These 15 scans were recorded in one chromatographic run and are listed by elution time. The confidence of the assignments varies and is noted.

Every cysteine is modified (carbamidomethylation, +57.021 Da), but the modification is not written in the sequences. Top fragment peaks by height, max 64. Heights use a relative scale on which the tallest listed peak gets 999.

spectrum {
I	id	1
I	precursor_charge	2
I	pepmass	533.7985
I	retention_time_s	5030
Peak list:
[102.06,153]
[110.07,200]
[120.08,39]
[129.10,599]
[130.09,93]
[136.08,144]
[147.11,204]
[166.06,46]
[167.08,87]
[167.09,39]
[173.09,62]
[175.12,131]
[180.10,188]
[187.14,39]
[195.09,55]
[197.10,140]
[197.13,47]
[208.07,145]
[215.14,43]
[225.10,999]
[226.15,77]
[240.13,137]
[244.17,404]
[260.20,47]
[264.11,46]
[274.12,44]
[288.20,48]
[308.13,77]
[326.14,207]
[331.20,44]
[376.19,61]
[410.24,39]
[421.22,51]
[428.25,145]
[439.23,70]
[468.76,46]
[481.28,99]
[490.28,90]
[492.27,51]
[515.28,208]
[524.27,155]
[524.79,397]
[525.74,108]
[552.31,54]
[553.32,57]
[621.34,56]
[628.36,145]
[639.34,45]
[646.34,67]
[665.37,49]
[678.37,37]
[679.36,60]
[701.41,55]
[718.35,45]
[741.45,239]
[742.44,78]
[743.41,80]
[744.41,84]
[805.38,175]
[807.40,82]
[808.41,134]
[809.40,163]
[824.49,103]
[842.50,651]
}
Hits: {"SHTLLSPSPK": "very strong"}
Mods: none | Theoretical neutral mass: 1065.5819 Da | Error: +0.6 ppm
Interpreted peaks: imm H 110.07 | y1-H2O 129.10 | y1-NH3 130.09 | y1 147.11 | internal-TL-CO 187.14 | a2 197.10 | internal-TL-H2O 197.13 | internal-TL 215.14 | b2 225.10 | y2-H2O 226.15 | y2 244.17 | b3-H2O 308.13 | b3 326.14 | y3 331.20 | y4-H2O 410.24 | b4-H2O 421.22 | y4 428.25 | b4 439.23 | y9-H2O^2 481.28 | y9^2 490.28 | y5 515.28 | precursor-H2O^2 524.79 | b5 552.31 | b6-H2O 621.34 | y6 628.36 | b6 639.34 | y7 741.45 | y8-H2O 824.49 | y8 842.50

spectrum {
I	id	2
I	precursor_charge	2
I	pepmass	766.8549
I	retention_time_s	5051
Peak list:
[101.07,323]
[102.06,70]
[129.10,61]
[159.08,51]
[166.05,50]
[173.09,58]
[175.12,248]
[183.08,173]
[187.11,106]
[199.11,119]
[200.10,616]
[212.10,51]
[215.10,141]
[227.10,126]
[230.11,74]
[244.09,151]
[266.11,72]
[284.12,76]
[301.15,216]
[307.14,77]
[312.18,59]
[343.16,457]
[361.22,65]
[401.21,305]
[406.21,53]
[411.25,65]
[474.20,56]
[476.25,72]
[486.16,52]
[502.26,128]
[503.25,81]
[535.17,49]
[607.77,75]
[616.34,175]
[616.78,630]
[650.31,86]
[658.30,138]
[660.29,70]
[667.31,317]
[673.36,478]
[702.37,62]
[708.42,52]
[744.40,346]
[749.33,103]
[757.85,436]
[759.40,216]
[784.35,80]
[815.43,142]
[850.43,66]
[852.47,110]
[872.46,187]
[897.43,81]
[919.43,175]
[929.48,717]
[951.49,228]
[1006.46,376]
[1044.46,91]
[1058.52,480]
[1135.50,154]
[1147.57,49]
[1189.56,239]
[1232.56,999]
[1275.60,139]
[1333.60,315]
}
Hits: {"VDQMEGGAAGPSASVR as its M+1 isotope": "strong", "VDQ[Deamidated]MEGGAAGPSASVR": "very weak"}
Mods: none | Theoretical neutral mass: 1530.7097 Da
Interpreted peaks under the best match: imm Q 101.07 | imm E 102.06 | y1 175.12 | a2 187.11 | b2 215.10 | internal-EGG 244.09 | b3 343.16 | y3 361.22 | b4 474.20 | y5-NH3 502.26 | y6 616.34 | y14-H2O^2 650.31 | y7 673.36 | y8 744.40 | precursor-NH3^2 757.85 | y9 815.43 | y10 872.46 | y11 929.48 | y12 1058.52 | y13 1189.56
Another precursor seems to contribute: AQTPESCGSLTPER/2 at m/z 766.85, with b2 200.10 | b3 301.15 | y3 401.21 | y6 702.37 | y7 759.40 | y8 919.43 | y9 1006.46 | y10 1135.50 | y11 1232.56 | y12 1333.60

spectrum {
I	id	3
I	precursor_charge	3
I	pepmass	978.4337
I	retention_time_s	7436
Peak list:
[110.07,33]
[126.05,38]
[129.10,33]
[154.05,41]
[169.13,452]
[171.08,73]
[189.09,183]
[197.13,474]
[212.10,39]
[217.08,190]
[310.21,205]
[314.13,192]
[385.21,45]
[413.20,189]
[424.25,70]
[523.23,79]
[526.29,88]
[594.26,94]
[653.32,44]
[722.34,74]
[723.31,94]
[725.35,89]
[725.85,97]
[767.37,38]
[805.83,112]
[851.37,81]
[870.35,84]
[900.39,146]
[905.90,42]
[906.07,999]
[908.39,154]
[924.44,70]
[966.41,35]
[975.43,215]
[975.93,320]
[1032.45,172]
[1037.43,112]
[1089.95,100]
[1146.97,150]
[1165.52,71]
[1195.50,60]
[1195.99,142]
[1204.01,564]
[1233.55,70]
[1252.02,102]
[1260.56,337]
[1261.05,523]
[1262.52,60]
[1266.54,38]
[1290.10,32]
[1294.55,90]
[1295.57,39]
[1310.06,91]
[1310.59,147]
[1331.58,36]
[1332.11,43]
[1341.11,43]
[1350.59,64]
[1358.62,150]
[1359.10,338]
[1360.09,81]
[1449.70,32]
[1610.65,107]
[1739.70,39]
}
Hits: {"SEPVINNDNPLESNDEKEGQEATCSR as its M+1 isotope": "strong"}
Mods: only the fixed ones | Theoretical neutral mass: 2931.2788 Da
Interpreted peaks: internal-PV-CO 169.13 | a2 189.09 | internal-PV 197.13 | internal-NP 212.10 | b2 217.08 | internal-PVI 310.21 | b3 314.13 | a4 385.21 | b4 413.20 | internal-PVIN 424.25 | y4 523.23 | b5 526.29 | y5 594.26 | internal-PVINND 653.32 | y6 723.31 | y14^2 805.83 | y7 851.37 | y15^2 870.35 | y24^3 906.07 | y8 908.39 | b9-NH3 966.41 | y17^2 975.43 | y17^2+i 975.93 | y18^2 1032.45 | y9 1037.43 | y19^2 1089.95 | y20^2 1146.97 | y10 1165.52 | y21-NH3^2 1195.50 | y21^2 1204.01 | y22-NH3^2 1252.02 | y22^2 1260.56 | y11 1294.55 | y23^2 1310.06 | y24^2 1358.62 | y14 1610.65 | y15 1739.70

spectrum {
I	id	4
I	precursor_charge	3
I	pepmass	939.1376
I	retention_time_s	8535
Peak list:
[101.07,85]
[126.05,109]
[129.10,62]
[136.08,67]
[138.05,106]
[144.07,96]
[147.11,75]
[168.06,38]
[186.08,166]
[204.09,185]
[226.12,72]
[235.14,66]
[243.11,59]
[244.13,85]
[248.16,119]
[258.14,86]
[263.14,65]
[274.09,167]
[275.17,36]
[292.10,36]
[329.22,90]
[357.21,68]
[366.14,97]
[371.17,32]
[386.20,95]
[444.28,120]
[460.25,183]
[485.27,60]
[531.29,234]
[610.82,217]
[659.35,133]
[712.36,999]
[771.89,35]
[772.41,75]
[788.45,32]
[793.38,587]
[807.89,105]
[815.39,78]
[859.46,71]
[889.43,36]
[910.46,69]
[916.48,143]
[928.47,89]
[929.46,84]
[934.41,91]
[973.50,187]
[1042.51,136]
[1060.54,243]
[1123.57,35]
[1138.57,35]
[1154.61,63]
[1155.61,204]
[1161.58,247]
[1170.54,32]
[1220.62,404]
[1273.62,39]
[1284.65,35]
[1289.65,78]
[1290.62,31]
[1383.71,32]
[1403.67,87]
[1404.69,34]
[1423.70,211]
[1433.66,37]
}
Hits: {"VSGLQGSDALNIQQNQTSGGSLQAGQQK as its M+1 isotope": "strong"}
Mods: none | Theoretical neutral mass: 2813.3904 Da
Interpreted peaks: imm Q 101.07 | y1-H2O 129.10 | y1 147.11 | b3-H2O 226.12 | b3 244.13 | y2-NH3 258.14 | y2 275.17 | a4 329.22 | b4 357.21 | internal-QQN 371.17 | y3-NH3 386.20 | y4 460.25 | b5 485.27 | y5 531.29 | y6 659.35 | b9 815.39 | y8 859.46 | b10-H2O 910.46 | y9 916.48 | b10 928.47 | y10 973.50 | b11 1042.51 | y11 1060.54 | b12-NH3 1138.57 | b12 1155.61 | y12 1161.58 | y13 1289.65 | y14 1403.67

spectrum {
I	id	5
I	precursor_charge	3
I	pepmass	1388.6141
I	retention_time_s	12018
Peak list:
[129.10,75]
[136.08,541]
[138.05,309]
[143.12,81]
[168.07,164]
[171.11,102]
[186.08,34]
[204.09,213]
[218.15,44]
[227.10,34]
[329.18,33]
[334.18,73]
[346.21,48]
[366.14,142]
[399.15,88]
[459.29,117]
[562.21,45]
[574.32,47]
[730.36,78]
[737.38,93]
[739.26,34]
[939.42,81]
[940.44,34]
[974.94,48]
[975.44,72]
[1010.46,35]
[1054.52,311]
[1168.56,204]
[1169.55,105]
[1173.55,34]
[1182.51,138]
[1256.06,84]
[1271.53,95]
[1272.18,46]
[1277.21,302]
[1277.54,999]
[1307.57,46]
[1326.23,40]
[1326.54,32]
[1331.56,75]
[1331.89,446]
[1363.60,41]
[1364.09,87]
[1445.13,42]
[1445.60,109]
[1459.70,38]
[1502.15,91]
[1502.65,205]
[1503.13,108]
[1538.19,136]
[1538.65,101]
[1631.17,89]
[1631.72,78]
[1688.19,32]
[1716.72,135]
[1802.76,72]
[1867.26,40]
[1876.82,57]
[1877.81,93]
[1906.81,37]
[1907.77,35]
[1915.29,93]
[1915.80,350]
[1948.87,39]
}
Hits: {"AVYPEGDGNWAN[Deamidated]YNTFGSAEAATSDDYKNPGYYDIQAK": "weak", "AVYPEGDGN[Deamidated]WANYNTFGSAEAATSDDYKNPGYYDIQAK": "very weak", "AVYPEGDGNWANYN[Deamidated]TFGSAEAATSDDYKNPGYYDIQAK": "very weak"}
Interpreted peaks under the best match: y1-H2O 129.10 | imm Y 136.08 | a2 143.12 | b2 171.11 | y2 218.15 | internal-PE 227.10 | y3-NH3 329.18 | b3 334.18 | y3 346.21 | internal-PEGD 399.15 | y4 459.29 | y5 574.32 | y12^2 730.36 | y6 737.38 | y16^2 939.42 | y8-NH3 940.44 | y17^2 974.94 | y17^2+i 975.44 | y18^2 1010.46 | y9 1054.52 | y10 1168.56 | y22^2 1182.51 | y23^2 1256.06 | y35^3 1277.54 | y36^3 1331.89 | y25^2 1363.60 | y25^2+i 1364.09 | y26^2 1445.13 | y12 1459.70 | y27^2 1502.65 | y28^2 1538.19 | y31^2 1716.72 | y33^2 1802.76 | y34^2 1867.26 | y16 1877.81 | y35-H2O^2 1906.81 | y35^2 1915.80 | y17 1948.87

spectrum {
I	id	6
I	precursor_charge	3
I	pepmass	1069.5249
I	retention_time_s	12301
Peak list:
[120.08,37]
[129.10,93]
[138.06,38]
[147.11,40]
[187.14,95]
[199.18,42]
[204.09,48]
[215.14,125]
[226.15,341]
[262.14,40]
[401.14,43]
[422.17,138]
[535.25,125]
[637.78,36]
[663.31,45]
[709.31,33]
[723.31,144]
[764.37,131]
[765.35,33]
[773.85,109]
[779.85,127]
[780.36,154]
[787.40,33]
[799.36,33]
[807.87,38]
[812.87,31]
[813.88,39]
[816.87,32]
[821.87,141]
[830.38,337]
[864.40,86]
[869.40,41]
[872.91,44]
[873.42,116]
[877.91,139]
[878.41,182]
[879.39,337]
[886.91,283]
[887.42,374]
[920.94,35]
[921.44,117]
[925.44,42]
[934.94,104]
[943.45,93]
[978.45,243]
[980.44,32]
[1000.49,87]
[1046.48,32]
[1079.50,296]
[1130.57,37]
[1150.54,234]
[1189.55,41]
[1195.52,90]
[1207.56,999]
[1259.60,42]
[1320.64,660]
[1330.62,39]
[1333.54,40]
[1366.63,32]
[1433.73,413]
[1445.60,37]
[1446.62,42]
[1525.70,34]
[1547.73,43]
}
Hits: {"LTPKPETSFEENDGNIILGATVDTQLCDK as its M+1 isotope": "strong"}
Mods: only the fixed ones | Theoretical neutral mass: 3204.5496 Da
Interpreted peaks: imm F 120.08 | y1-H2O 129.10 | y1 147.11 | a2 187.14 | b2 215.14 | internal-PK 226.15 | y2 262.14 | internal-NDGN 401.14 | y3 422.17 | y4 535.25 | y5 663.31 | y6 764.37 | b15-NH3^2 821.87 | b15^2 830.38 | b16-H2O^2 877.91 | b16-NH3^2 878.41 | y7 879.39 | b16^2 886.91 | b16^2+i 887.42 | b17-NH3^2 934.94 | b17^2 943.45 | y8 978.45 | y9 1079.50 | b10 1130.57 | y10 1150.54 | y11-H2O 1189.55 | y11 1207.56 | b11 1259.60 | y12 1320.64 | y13 1433.73

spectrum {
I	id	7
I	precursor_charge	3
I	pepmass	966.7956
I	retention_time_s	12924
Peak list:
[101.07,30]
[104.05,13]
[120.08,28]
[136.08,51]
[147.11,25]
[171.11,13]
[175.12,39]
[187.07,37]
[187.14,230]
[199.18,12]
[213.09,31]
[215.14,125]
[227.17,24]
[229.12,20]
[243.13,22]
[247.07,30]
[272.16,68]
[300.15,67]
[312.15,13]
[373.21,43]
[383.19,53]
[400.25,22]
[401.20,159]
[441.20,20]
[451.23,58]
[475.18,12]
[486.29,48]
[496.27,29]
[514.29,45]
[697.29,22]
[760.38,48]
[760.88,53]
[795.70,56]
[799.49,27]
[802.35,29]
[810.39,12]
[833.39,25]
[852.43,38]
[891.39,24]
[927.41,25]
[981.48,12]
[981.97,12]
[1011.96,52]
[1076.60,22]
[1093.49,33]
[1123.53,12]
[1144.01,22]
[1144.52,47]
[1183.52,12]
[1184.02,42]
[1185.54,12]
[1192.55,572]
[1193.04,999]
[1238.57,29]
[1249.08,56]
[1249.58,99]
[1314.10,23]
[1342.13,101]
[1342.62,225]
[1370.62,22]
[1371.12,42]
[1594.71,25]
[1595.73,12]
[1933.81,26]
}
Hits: {"TLGEIPTYGLAGNREEQEELMDFER as its M+1 isotope": "strong"}
Mods: none | Theoretical neutral mass: 2896.3549 Da
Interpreted peaks: imm Q 101.07 | imm M 104.05 | imm F 120.08 | imm Y 136.08 | internal-LG 171.11 | y1 175.12 | internal-GE 187.07 | a2 187.14 | b2 215.14 | internal-EI 243.13 | internal-MD 247.07 | b3 272.16 | internal-LGE 300.15 | a4 373.21 | b4-H2O 383.19 | b4 401.20 | y3 451.23 | a5 486.29 | b5-H2O 496.27 | b5 514.29 | y5 697.29 | y6 810.39 | y14^2 891.39 | y17^2 1011.96 | y18^2 1093.49 | y19^2 1144.01 | y20-H2O^2 1183.52 | y20-NH3^2 1184.02 | y20^2 1192.55 | y20^2+i 1193.04 | y21^2 1249.08 | y21^2+i 1249.58 | y23^2 1342.13 | y23^2+i 1342.62

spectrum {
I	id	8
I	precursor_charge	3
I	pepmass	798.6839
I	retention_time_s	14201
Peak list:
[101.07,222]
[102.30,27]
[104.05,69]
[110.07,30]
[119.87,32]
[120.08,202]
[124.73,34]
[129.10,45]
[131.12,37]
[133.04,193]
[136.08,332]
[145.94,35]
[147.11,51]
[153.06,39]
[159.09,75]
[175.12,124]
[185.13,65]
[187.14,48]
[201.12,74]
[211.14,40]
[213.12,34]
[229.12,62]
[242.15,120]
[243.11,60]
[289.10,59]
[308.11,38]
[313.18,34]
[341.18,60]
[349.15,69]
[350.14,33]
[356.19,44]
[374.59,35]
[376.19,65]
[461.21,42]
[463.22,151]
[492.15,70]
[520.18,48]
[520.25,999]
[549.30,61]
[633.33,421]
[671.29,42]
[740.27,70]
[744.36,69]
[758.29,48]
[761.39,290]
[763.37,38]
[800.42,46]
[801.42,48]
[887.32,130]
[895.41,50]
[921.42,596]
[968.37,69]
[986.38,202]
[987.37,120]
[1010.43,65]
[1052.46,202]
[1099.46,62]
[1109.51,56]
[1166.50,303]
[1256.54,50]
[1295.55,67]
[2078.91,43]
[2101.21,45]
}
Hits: {"EGYCFTEVLQNMCQIGSSNR as its M+1 isotope": "strong"}
Mods: only the fixed ones | Theoretical neutral mass: 2392.0246 Da
Interpreted peaks: imm Q 101.07 | imm M 104.05 | imm F 120.08 | imm C(cam) 133.04 | imm Y 136.08 | y1 175.12 | internal-EV-CO 201.12 | internal-EV 229.12 | internal-LQ 242.15 | internal-QN 243.11 | internal-CQ 289.10 | internal-CF 308.11 | b3 350.14 | internal-LQN 356.19 | y3 376.19 | y8^2 461.21 | y4 463.22 | b4-H2O 492.15 | y5 520.25 | y6 633.33 | b6-H2O 740.27 | y7-NH3 744.36 | b6 758.29 | y7 761.39 | b7 887.32 | y8 921.42 | b8-H2O 968.37 | b8 986.38 | y9 1052.46 | b9 1099.46 | y10 1166.50

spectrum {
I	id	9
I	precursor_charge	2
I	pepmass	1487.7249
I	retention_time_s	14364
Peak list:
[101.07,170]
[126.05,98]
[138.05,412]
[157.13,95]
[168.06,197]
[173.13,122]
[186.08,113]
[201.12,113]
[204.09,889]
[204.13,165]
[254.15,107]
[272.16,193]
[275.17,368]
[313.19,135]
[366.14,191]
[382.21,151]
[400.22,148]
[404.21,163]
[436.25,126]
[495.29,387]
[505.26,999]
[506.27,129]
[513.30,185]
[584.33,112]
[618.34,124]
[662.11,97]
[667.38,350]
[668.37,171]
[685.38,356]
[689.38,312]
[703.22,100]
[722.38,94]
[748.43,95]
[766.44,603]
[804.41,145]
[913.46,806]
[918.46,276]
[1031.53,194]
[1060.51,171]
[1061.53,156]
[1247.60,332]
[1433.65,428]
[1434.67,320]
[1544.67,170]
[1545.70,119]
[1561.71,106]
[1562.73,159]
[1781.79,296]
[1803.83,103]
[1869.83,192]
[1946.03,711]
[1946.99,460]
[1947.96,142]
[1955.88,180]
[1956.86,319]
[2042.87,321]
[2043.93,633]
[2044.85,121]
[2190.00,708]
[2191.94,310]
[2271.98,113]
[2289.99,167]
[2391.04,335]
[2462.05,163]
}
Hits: {"ALQSLATVFSSSGYQGETDLNDAITEAGK as its M+1 isotope": "strong"}
Mods: none | Theoretical neutral mass: 2972.4251 Da
Interpreted peaks: imm Q 101.07 | a2 157.13 | internal-SL-CO 173.13 | internal-SL 201.12 | y2 204.13 | internal-SLA-H2O 254.15 | internal-SLA 272.16 | y3 275.17 | b3 313.19 | b4-H2O 382.21 | b4 400.22 | y4 404.21 | b5-H2O 495.29 | y5 505.26 | b5 513.30 | b6 584.33 | y6 618.34 | b7-H2O 667.38 | b7-NH3 668.37 | b7 685.38 | y7 689.38 | b8-H2O 766.44 | y8 804.41 | y9 918.46 | y10 1031.53 | y12 1247.60 | y14 1433.65 | y15-NH3 1544.67 | y15 1561.71 | y17 1781.79 | y19 1955.88 | y20 2042.87 | y21 2190.00 | y22-NH3 2271.98

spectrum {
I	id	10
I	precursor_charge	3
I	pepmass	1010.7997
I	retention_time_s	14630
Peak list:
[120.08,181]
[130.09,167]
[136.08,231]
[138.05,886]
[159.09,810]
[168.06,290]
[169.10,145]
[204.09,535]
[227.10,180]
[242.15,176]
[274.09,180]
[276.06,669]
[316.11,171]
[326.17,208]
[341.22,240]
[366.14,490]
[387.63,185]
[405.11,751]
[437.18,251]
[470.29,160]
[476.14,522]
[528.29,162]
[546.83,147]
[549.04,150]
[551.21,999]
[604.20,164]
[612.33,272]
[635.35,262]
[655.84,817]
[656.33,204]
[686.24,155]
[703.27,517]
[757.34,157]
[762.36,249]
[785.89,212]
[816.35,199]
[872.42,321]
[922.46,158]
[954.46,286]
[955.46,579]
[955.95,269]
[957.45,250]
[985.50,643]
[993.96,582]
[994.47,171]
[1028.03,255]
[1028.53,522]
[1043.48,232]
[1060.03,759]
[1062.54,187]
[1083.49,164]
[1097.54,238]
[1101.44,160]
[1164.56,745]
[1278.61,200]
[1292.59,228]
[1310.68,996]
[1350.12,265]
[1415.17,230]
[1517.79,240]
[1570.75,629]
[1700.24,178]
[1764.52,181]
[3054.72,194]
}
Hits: {"CDEAQVLQ[Deamidated]VWDDPYPEVLSQEPFHK": "very strong"}
Mods: deamidation on Q8 | Theoretical neutral mass: 3029.3753 Da | Error: +0.6 ppm
Interpreted peaks: imm F 120.08 | y1-NH3 130.09 | imm Y 136.08 | imm W 159.09 | internal-PE 227.10 | b2 276.06 | internal-DEA 316.11 | internal-PEV 326.17 | internal-QVL 341.22 | b3 405.11 | b4 476.14 | y4 528.29 | b5 604.20 | y11^2 655.84 | b6-NH3 686.24 | b6 703.27 | y13^2 785.89 | b7 816.35 | y7 872.42 | y24^3 957.45 | y8 985.50 | y16^2 993.96 | y17^2 1043.48 | y19^2 1164.56 | y11 1310.68

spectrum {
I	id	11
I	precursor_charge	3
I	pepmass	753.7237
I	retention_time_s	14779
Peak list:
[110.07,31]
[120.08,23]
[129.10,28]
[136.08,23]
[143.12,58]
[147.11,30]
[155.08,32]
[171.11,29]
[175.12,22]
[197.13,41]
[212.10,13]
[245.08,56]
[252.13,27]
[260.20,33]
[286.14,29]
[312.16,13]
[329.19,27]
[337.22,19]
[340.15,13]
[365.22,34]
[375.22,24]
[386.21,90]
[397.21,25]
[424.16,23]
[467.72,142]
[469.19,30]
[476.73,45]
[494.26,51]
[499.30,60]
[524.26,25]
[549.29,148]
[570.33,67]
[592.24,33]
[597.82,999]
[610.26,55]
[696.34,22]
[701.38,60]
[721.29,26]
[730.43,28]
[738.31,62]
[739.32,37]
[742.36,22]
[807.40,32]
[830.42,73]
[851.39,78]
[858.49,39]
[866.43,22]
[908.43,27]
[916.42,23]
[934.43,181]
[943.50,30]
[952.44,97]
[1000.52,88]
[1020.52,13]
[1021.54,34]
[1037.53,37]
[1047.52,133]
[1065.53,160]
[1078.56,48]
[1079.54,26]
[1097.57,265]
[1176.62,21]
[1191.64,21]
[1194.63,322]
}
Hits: {"NN[Deamidated]GHSVQLTLPPGLEMALGPGR": "moderate", "N[Deamidated]NGHSVQLTLPPGLEMALGPGR": "very weak"}
Interpreted peaks under the best match: imm H 110.07 | internal-GL-CO 143.12 | internal-PG 155.08 | internal-GL 171.11 | y1 175.12 | internal-GPG 212.10 | internal-PPG 252.13 | y3-NH3 312.16 | y3 329.19 | internal-LPPG 365.22 | y4 386.21 | internal-PGLE 397.21 | b4 424.16 | b9-H2O^2 467.72 | b9^2 476.73 | internal-PPGLE 494.26 | y5 499.30 | b10-H2O^2 524.26 | y11^2 549.29 | y6 570.33 | b6-H2O 592.24 | y12^2 597.82 | b6 610.26 | y7 701.38 | b7-NH3 721.29 | y8 830.42 | b8 851.39 | b9-H2O 934.43 | y9 943.50 | b9 952.44 | y10 1000.52 | a10 1037.53 | b10-H2O 1047.52 | b10 1065.53 | y11 1097.57 | y12-H2O 1176.62 | y12 1194.63

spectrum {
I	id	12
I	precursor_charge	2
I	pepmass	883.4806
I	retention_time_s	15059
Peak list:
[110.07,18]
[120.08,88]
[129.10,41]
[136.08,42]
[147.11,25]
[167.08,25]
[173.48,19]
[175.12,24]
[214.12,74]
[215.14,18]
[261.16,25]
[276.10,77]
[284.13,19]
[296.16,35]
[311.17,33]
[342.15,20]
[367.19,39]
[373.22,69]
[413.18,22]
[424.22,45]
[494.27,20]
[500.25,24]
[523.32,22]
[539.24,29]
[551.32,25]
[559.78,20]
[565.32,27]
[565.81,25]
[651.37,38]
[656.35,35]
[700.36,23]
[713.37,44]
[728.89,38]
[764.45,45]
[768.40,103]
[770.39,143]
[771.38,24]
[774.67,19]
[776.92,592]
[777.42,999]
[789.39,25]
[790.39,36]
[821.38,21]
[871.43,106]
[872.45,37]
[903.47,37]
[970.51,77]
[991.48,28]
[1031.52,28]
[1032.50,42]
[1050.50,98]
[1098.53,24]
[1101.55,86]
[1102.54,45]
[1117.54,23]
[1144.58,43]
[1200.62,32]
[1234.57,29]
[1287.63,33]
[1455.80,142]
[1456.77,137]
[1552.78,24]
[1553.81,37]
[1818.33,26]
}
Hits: {"[Carbamyl]-GLPPTLLELHLDYNK": "very strong"}
Mods: carbamylation on the N-terminus | Theoretical neutral mass: 1764.9410 Da | Error: +3.2 ppm
Interpreted peaks: imm H 110.07 | y1-H2O 129.10 | imm Y 136.08 | y1 147.11 | b2 214.12 | y2 261.16 | internal-PPT 296.16 | b3 311.17 | y3 424.22 | y4 539.24 | y13-NH3^2 768.40 | y6-H2O 771.38 | y13^2 776.92 | y13^2+i 777.42 | y6 789.39 | y8 1031.52 | y12 1455.80

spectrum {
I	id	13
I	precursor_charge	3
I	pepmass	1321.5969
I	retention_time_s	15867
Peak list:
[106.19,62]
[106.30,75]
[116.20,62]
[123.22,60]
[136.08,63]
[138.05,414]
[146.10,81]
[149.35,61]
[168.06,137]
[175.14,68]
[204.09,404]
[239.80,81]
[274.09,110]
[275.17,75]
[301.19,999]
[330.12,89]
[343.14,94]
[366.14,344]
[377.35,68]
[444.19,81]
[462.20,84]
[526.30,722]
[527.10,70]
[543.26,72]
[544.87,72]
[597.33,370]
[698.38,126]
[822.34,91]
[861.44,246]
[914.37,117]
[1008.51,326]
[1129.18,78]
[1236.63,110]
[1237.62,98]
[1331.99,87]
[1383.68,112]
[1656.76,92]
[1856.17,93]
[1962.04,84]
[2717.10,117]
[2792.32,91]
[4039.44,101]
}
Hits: {"VTCTVCTPDGSEVDVDVVENEDGTFDIFYTAPQPGK as its M+1 isotope": "strong"}
Mods: only the fixed ones | Theoretical neutral mass: 3960.7557 Da
Interpreted peaks: imm Y 136.08 | y3 301.19 | internal-DVD 330.12 | b3-H2O 343.14 | b4-H2O 444.19 | b4 462.20 | y5 526.30 | b5-H2O 543.26 | y6 597.33 | y7 698.38 | b7 822.34 | y8 861.44 | y9 1008.51 | y11 1236.63 | y12 1383.68 | y15 1656.76

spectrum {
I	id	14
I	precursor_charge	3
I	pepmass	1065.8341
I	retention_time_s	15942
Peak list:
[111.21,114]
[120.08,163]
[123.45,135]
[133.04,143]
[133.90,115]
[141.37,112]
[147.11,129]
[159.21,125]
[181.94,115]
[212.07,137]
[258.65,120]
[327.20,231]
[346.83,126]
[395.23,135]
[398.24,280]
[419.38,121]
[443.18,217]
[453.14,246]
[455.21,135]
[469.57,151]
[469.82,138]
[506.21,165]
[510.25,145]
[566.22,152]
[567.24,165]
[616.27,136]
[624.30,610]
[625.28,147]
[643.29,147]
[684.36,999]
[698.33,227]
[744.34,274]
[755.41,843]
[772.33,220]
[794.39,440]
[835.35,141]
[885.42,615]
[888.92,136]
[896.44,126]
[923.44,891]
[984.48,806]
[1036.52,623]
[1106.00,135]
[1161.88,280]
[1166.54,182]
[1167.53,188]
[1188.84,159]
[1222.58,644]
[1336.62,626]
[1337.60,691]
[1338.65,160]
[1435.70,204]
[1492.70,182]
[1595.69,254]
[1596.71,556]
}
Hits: {"SPEEVTELVLDNCLCVNGEIEGLNDTFK as its M+1 isotope": "moderate", "SPEEVTELVLDNCLCVN[Deamidated]GEIEGLNDTFK": "very weak"}
Interpreted peaks under the best match: imm F 120.08 | imm C(cam) 133.04 | y1 147.11 | y3 395.23 | b4 443.18 | internal-PEEV 455.21 | y4 510.25 | y5 624.30 | b6-H2O 625.28 | b6 643.29 | a7 744.34 | b7 772.33 | y7 794.39 | b8 885.42 | y8 923.44 | b9 984.48 | y9 1036.52 | y19^2 1106.00 | y11 1222.58 | y12 1336.62 | y13 1435.70

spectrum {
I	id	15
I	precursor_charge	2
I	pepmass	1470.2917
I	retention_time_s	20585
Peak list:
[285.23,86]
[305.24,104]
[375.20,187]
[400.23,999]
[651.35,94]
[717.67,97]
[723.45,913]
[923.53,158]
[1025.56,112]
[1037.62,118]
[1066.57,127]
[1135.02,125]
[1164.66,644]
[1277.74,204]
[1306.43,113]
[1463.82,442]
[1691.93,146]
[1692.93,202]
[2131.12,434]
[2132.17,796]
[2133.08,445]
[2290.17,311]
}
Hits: {"FLNLYGTPDNIDIWIGAIAEPLLPGAR": "strong"}
Mods: none | Theoretical neutral mass: 2938.5593 Da | Error: +3.3 ppm
Interpreted peaks: b3 375.20 | y4 400.23 | b5 651.35 | y7 723.45 | y9 923.53 | y12 1164.66 | y13 1277.74 | y14 1463.82 | y16 1691.93 | y16+i 1692.93 | y20 2131.12

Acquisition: In terms of species, the sample is from Homo sapiens. Sample details: fraction: 04. Protease: trypsin. Ion dissociation was performed by HCD.